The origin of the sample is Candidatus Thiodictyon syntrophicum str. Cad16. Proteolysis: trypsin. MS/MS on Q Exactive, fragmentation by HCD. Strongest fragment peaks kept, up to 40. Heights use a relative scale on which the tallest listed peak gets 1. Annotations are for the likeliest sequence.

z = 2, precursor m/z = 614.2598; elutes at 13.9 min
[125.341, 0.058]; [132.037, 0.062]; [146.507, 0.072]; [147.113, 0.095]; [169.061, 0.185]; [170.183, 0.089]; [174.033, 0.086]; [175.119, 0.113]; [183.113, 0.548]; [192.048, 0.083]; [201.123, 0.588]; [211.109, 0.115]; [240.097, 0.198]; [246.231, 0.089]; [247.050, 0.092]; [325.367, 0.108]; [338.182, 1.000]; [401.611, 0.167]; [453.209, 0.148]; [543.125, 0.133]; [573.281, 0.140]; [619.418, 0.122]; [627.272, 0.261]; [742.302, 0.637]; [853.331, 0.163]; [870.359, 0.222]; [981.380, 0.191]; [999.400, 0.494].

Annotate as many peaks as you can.
- 175.119: y1 +R
- 338.182: y2 +Y
- 453.209: y3 +D
- 627.272: y5 +SS
- 742.302: y6 +D
- 870.359: y7 +Q
- 999.400: y8 +E
- 853.331: y7-NH3
- 211.109: b2-H2O
- 201.123: a2

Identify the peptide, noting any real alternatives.
EVEQDSSDYR
Confidence: high, 99%

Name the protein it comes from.
Uncharacterized protein (THSYN_07290, A0A2K8U5E7), residues 662 to 671.

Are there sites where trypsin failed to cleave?
Zero missed sites.